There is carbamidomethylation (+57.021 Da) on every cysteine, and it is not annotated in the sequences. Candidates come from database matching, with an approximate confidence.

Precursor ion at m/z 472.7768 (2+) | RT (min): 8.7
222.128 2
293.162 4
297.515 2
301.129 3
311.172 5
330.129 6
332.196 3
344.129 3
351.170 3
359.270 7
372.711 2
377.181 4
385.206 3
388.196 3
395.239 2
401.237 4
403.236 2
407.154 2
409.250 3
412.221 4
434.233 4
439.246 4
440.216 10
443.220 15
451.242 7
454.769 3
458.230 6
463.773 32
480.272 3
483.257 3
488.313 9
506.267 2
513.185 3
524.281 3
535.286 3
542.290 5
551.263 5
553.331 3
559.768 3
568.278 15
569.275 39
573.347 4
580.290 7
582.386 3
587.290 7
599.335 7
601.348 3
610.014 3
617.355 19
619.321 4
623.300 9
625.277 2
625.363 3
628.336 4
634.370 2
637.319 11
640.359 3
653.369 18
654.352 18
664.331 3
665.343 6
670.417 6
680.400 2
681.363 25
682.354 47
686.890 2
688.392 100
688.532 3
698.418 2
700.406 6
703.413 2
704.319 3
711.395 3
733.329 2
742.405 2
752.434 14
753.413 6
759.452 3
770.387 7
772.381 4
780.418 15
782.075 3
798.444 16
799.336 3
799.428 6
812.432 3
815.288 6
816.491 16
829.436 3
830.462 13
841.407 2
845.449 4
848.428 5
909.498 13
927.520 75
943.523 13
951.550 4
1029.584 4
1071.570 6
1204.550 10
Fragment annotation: 359.270 -> y3, 488.313 -> y4, 617.355 -> y5, 688.392 -> y6, 816.491 -> y7, 798.444 -> b7, 311.172 -> b3-NH3, 440.216 -> b4-NH3, 568.278 -> b5-H2O, 681.363 -> b6-H2O, 682.354 -> b6-NH3, 463.773 -> prec-H2O(2+), 443.220 -> internal AEEL, 458.230 -> internal KAEE
Proposed peptides:
1. QKAEELVK | high
Chemical formula: C41H73N11O14 | Intensity explained: 38% | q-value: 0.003 | From protein: TNFAIP3-interacting protein 1 (Tnip1, Q9WUU8) | Organism: Mus musculus

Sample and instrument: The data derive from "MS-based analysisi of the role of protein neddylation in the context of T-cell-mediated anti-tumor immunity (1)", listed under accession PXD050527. Taxonomy: Mus musculus. The study asks how protein neddylation (NEDD8 conjugation, dependent on NAE1) shapes CD8+ T-cell anti-tumor function. Proteomes of activated NAE1-knockout CD8+ T cells and of CD8+ T cells treated with the neddylation inhibitor MLN4924 were compared with controls, and NEDD8 interactors were examined. Sample conditions: extract: SDS-PAGE lane, in-gel tryptic digest. Protease for the digest: trypsin. Instrument = timsTOF Pro.